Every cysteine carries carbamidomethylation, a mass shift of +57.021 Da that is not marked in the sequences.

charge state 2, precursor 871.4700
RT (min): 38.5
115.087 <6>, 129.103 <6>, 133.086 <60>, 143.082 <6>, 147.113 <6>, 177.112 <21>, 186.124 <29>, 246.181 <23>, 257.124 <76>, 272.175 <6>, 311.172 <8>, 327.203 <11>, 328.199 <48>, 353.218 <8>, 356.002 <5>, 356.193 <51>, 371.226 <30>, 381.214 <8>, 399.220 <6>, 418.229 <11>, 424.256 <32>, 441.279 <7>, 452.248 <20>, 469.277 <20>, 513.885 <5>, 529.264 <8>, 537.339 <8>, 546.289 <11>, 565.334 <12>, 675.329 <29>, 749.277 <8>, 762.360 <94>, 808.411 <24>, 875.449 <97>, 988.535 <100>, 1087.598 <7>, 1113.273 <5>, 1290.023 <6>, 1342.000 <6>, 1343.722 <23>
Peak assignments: 988.54 y9; 875.45 y8; 762.36 y7; 257.12 AAN internal; 356.19 AANV internal; 371.23 a3; 675.33 y6; 1343.72 y13; 246.18 y2; 452.25 b4-H2O; 418.23 y4; 546.29 y5; 327.20 NVL internal; 381.21 b3-H2O; 529.26 y5-NH3; 1087.60 y10; 147.11 y1; 143.08 AA internal; 399.22 b3; 115.09 AA-CO internal; 129.10 y1-H2O
Top candidate: [+42.0106]-DIKAANVLLSEQGDVK
How sure: fairly high
Modifications: acetylation on the N-terminus
Calculated monoisotopic mass: 1740.9258 Da
Matched intensity: 66%
Order not shown by the fragments: D1-K3, A4-N6, G13-D14

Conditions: Source organism: Homo sapiens. Proteolytic enzyme: trypsin. MS/MS fragmentation: HCD.